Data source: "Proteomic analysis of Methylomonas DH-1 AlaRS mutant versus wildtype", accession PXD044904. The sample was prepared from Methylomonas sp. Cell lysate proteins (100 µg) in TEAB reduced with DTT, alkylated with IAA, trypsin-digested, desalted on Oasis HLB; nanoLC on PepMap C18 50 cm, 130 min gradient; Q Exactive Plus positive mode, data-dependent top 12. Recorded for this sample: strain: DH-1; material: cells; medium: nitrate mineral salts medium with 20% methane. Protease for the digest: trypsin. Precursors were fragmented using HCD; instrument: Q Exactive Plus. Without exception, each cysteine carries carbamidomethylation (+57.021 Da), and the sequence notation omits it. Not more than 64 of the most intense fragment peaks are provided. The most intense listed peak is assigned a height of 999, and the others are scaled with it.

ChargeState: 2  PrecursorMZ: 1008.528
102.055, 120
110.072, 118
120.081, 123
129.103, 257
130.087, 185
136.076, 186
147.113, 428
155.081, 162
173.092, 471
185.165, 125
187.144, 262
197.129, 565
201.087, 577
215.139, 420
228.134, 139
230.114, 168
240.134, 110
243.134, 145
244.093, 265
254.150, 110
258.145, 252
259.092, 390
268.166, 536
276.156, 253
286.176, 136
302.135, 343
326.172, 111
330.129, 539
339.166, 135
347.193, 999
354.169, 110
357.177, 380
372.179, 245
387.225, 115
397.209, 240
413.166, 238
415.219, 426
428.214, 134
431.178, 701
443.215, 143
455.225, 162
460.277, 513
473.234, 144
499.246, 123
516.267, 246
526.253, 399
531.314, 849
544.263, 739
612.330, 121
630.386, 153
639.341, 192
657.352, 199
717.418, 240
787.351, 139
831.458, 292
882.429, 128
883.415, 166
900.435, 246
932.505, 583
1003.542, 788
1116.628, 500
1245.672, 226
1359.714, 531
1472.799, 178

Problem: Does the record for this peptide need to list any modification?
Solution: Nope.

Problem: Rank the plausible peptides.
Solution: ITAEEINELATNSVAIAEK 0.99

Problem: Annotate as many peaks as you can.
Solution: 102.055 [imm. E]; 129.103 [y(1)-H2O]; 130.087 [y(1)-NH3]; 147.113 [y(1)]; 155.081 [internal-TA-H2O]; 173.092 [internal-TA]; 187.144 [a(2)]; 197.129 [b(2)-H2O]; 201.087 [internal-AE]; 215.139 [b(2)]; 228.134 [internal-IN]; 243.134 [internal-EI]; 244.093 [internal-NE]; 258.145 [y(2)-H2O]; 259.092 [internal-EE]; 268.166 [b(3)-H2O]; 276.156 [y(2)]; 286.176 [b(3)]; 302.135 [internal-TAE]; 330.129 [internal-AEE]; 339.166 [internal-EIN-H2O]; 347.193 [y(3)]; 354.169 [internal-EEI-H2O]; 357.177 [internal-EIN]; 372.179 [internal-EEI]; 387.225 [a(4)]; 397.209 [b(4)-H2O]; 415.219 [b(4)]; 428.214 [internal-NELA]; 431.178 [internal-TAEE]; 443.215 [internal-AEEI]; 460.277 [y(4)]; 516.267 [a(5)]; 526.253 [b(5)-H2O]; 531.314 [y(5)]; 544.263 [b(5)]; 630.386 [y(6)]; 639.341 [b(6)-H2O]; 657.352 [b(6)]; 717.418 [y(7)]; 831.458 [y(8)]; 882.429 [b(8)-H2O]; 900.435 [b(8)]; 932.505 [y(9)]; 1003.542 [y(10)]; 1116.628 [y(11)]; 1245.672 [y(12)]; 1359.714 [y(13)]; 1472.799 [y(14)]

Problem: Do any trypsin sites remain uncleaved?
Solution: Missed sites: 0.